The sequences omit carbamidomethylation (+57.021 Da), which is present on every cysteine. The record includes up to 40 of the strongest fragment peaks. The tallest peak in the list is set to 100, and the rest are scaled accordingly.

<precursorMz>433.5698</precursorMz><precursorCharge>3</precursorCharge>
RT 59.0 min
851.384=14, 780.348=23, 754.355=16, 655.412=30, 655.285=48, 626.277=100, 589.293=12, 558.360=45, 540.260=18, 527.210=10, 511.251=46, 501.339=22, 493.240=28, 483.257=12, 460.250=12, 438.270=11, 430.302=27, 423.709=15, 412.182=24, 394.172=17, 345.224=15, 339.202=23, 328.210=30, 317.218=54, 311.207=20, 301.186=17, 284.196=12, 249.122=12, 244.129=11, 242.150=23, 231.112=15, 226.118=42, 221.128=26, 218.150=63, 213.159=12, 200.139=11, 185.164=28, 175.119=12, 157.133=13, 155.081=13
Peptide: EGDKVDPGAIVAK, very strong, 99%
Formula: C56H95N15O20
Calculated mass: 1297.6878 Da
Precursor error: -0.2 ppm
Intensity explained: 68%
Backbone bonds with an ion: 6 of 12
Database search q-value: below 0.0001
Protein match: DNA-directed RNA polymerase subunit beta' (rpoC, Q9HWC9)
Matched peaks:
626.277: b6-H2O
218.150: y2
317.218: y3
511.251: b5-H2O
558.360: y6
226.118: int(PGA)
328.210: y7++
655.412: y7
185.164: int(IV-CO)
430.302: y4
412.182: b4-H2O
780.348: b8-H2O
242.150: int(GAI)
339.202: int(PGAI)
501.339: y5
851.384: b9-H2O
155.081: int(PG)
213.159: int(IV)
284.196: int(AIV)
244.129: int(DK)
200.139: y2-H2O
438.270: int(PGAIV)

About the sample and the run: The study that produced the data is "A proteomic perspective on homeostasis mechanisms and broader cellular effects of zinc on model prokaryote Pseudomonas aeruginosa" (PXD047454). Organism of origin: Pseudomonas aeruginosa PAO1. Sample details: material: cells; medium: M9 minimal medium; time: 16 h (mid-log phase). Digestion: trypsin. Source instrument: Q Exactive.